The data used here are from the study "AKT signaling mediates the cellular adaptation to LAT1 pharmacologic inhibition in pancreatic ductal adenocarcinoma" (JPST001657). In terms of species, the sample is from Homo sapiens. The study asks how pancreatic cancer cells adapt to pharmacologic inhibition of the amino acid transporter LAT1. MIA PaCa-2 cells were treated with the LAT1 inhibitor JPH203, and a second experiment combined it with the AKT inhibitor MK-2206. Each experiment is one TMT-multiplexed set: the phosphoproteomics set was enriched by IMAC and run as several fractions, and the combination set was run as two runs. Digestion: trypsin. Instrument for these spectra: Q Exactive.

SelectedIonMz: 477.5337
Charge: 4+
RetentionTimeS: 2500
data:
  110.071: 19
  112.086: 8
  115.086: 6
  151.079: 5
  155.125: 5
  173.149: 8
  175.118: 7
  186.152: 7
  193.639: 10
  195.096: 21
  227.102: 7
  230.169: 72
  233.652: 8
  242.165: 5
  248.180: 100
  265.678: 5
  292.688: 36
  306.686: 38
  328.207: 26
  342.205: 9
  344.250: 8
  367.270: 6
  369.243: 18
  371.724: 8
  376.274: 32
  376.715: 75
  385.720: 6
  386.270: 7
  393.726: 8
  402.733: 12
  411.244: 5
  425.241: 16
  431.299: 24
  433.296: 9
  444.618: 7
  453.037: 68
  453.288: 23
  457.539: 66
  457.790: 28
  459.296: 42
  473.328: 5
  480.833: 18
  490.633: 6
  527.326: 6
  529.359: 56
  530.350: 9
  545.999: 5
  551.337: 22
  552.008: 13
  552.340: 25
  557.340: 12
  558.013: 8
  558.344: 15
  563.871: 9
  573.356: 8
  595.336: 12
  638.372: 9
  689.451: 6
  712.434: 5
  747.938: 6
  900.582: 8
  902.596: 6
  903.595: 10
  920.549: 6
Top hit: (tmt)-RPEAS(ph)PVQK(tmt)K(tmt) (prob. 99%)
Calculated monoisotopic mass: 1906.1010 Da | Error: +2.5 ppm | Share of listed intensity explained: 43% | Cleavages seen: 9 of 9 | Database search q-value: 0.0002 | Measured neutral mass: 1906.106 Da
Fragment assignments:
ion	m/z
y1	376.27
y2²⁺	367.27
y3²⁺	431.30
y4²⁺	480.83
y5²⁺	529.36
b1	386.27
b1²⁺	193.64
b2²⁺	242.17
b3²⁺	306.69
b4²⁺	342.21
y6-H3PO4²⁺	563.87
y9-H3PO4²⁺	712.43
b2-NH3²⁺	233.65
b3-NH3	595.34
b5-H3PO4²⁺	376.72
b6-H3PO4²⁺	425.24
p-H3PO4⁴⁺	453.04
imm(R-NH3)	112.09
cleaved tag	230.17
p-H3PO4⁴⁺ isotope	453.29